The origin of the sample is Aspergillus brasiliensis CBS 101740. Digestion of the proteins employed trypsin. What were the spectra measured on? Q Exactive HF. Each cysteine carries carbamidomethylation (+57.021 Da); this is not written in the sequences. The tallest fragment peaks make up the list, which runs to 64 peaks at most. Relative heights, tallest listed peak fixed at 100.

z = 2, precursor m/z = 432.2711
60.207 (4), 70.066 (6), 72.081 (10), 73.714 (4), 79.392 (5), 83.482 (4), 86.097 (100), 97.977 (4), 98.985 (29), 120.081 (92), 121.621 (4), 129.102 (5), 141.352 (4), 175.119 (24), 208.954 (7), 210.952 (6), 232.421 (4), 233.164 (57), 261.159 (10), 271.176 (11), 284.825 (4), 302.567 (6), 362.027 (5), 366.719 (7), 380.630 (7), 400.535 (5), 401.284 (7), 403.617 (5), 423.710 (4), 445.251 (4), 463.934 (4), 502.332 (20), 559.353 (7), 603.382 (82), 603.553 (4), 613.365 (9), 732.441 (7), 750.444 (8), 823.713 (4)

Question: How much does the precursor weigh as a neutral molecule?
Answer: The neutral mass is 862.528 Da, from (m/z − 1.00728) × 2.

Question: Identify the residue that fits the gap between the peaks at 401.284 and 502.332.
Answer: The distance between the peaks is 101.048, which fits the residue mass of threonine (T), 101.048.

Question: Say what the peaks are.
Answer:
86.097,imm(L/I)
120.081,imm(F)
175.119,y1
233.164,a2
261.159,b2
271.176,y2-NH3
366.719,y6-H2O++
401.284,y3
445.251,b4-H2O
502.332,y4
603.382,y5
732.441,y6-H2O
750.444,y6

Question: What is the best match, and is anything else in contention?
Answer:
1. LFTTIIR [0.99]

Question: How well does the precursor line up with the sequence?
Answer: Referenced to the computed m/z of 432.2711, the error is 0.0 ppm.

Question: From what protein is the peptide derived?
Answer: Glutathione S-transferase omega-like 2 (ASPBRDRAFT_59296, A0A1L9U5A7), residues 1357 to 1363.

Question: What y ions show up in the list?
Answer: y1, y3, y4, y5 and y6.

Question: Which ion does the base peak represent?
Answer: The ion imm(L/I) gives the peak at m/z 86.097; it corresponds to the immonium ion of leucine or isoleucine.